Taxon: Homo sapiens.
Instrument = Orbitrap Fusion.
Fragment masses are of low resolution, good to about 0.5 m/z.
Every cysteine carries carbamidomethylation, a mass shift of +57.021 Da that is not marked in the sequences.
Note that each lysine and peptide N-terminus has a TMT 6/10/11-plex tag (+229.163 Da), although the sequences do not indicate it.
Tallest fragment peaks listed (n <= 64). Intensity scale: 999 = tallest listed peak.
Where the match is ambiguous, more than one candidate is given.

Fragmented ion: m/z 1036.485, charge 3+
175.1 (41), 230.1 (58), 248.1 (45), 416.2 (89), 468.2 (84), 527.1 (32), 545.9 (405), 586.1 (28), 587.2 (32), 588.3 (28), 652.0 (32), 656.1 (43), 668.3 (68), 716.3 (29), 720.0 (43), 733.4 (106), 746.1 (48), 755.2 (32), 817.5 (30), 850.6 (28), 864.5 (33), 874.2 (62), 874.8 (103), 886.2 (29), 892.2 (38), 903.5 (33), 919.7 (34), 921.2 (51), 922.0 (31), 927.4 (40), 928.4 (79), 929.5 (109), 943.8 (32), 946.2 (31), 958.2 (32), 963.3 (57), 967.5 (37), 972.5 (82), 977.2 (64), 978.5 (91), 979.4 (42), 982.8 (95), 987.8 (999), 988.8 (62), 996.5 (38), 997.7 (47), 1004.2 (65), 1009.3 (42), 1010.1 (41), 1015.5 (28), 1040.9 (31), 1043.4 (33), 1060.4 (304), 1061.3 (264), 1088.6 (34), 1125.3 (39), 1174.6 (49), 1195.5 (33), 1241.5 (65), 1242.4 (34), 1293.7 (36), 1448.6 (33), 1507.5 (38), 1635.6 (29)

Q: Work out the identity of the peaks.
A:
175.1: y1 +R
416.2: y3 +LQ
668.3: y5 +HD
755.2: y6 +S
892.2: y7 +H
963.3: y8 +A
1060.4: y9 +P
587.2: y10^2 +L
586.1: b3 +LNE
978.5: b23^3
1043.4: y9-NH3
928.4: b6-H3PO4
1009.3: b6-NH3
1195.5: b9-H3PO4
972.5: b23-H2O^3

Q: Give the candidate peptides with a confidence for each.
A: LNECIS(ph)PVANEM(ox)NHLPAHSHDLQR [high, 99%]

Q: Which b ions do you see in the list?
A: b3 and b23.